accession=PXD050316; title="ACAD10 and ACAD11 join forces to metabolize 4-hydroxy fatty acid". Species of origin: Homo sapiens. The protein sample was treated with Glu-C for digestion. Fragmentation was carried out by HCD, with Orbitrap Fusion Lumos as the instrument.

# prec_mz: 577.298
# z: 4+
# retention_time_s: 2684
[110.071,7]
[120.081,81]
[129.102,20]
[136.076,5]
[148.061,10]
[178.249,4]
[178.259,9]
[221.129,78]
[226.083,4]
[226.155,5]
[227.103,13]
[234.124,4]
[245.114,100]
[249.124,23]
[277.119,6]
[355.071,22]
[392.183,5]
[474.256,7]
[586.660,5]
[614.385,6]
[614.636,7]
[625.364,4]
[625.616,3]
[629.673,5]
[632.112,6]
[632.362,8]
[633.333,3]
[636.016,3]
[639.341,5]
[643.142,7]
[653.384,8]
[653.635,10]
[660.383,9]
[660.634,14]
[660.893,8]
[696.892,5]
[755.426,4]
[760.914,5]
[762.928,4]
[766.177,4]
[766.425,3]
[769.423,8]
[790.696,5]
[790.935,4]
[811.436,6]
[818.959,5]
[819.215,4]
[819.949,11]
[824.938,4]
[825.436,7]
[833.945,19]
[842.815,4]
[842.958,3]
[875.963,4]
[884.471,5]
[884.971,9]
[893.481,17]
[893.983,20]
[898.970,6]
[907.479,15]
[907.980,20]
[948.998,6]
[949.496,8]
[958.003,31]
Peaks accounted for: 148.061 = y1 +E, 245.114 = y2 +P, 392.183 = y3 +F, 249.124 = b2 +TF, 762.928 = b14++, 819.949 = b15++ +N, 893.481 = b16++ +F, 958.003 = b17++ +E, 227.103 = y2-H2O, 898.970 = y15-H2O++, 811.436 = b15-NH3++, 884.471 = b16-H2O++, 884.971 = b16-NH3++, 948.998 = b17-H2O++, 949.496 = b17-NH3++, 221.129 = a2, 277.119 = internal FE, 120.081 = Imm-F, 136.076 = Imm-Y, 893.983 = b16++ isotope
Peptide call: TFSGVYKKLTGKDVNFEFPE - 90%
Modifications: none; Molecular formula: C108H160N24O32; Calculated mass: 2305.1630 Da; Matched intensity: 58%; Bond coverage: 7 of 19; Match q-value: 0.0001; Protein: Small ribosomal subunit protein eS7 (RPS7, P62081); Location: 172-191; Organism: Homo sapiens; Stretches of unproven order: T1-F2, S3-V14